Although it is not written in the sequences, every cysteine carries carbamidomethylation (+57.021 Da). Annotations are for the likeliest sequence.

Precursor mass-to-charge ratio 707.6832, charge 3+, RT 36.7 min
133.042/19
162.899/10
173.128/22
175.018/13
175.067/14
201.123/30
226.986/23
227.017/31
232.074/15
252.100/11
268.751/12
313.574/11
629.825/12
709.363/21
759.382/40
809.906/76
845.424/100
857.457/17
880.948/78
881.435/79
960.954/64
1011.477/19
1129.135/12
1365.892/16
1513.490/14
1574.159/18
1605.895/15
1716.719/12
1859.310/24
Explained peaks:
| m/z | ion |
|---|---|
| 857.457 | y8 |
| 629.825 | y11^2 |
| 759.382 | y14^2 |
| 809.906 | y15^2 |
| 845.424 | y16^2 |
| 880.948 | y17^2 |
| 960.954 | y18^2 |
| 1011.477 | y19^2 |
| 201.123 | b2 |
| 173.128 | a2 |
| 232.074 | int CA |
| 133.042 | imm C(cam) |
Suggested sequence: VTCAATTSAMNRPVQGGMIR
Reliability: very likely
Mods: only the fixed ones
Molecular formula: C85H149N29O28S3
Monoisotopic mass: 2120.0289 Da
Precursor error: -0.5 ppm
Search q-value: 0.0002
Source protein: Nuclear receptor coactivator 2 (NCOA2, Q15596)
Position in protein: 963-982
Organism: Homo sapiens
Order not shown by the fragments: T7-A9, M10-R12, P13-R20

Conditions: The sample was prepared from Homo sapiens. Conditions of this sample: treatment: bait: KAT6A-TIF2 fusion. The peptides come from proteins digested with trypsin. Spectra from Orbitrap Exploris 480, fragmentation method HCD.